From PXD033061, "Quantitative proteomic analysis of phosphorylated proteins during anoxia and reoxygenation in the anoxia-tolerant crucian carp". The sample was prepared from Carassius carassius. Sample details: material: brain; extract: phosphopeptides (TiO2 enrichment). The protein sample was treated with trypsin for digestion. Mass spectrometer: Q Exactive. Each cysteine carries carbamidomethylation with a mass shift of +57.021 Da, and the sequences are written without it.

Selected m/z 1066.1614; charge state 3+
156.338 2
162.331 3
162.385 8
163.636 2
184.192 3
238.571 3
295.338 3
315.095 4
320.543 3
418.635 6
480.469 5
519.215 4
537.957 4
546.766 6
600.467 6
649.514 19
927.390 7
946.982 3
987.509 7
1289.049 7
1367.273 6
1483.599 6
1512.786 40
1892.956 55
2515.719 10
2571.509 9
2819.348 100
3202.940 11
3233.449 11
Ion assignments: {"1512.786": "y14", "1892.956": "y18", "946.982": "y18++", "2819.348": "y26"}
First choice: DFDPGQDTYQHPPADGTGLRVDVNPQSNR (60%) / other (40%)